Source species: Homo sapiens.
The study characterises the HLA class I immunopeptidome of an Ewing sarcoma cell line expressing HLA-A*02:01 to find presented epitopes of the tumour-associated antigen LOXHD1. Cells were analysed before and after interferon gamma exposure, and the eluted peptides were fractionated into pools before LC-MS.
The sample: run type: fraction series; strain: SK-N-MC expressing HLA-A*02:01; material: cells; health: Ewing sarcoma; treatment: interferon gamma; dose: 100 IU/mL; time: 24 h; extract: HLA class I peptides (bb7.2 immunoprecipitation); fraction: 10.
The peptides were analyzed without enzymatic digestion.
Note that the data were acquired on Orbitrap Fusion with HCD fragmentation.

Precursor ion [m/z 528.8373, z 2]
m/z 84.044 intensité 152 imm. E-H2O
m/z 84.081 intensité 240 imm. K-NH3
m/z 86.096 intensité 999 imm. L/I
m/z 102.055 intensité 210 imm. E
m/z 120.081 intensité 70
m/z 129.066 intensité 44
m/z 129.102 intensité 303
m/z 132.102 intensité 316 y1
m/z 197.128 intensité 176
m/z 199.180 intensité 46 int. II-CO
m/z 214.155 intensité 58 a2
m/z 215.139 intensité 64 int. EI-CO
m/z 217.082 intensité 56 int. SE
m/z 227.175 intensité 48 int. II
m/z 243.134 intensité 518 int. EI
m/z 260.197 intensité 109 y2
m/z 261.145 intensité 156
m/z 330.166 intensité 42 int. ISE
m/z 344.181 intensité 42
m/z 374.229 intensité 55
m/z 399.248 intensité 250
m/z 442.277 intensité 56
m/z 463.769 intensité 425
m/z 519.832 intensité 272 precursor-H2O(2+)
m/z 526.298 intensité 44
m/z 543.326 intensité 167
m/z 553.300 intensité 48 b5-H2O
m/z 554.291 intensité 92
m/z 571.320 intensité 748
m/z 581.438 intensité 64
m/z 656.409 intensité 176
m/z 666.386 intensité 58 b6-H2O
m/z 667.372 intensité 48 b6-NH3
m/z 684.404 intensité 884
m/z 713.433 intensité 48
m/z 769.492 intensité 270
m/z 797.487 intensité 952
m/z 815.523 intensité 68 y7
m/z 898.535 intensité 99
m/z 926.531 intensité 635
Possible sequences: {"QISEIIIKL": "low, 50%", "KAEELLLKI": "low, 45%"}
More than one peptide fits the precursor and some of the fragments.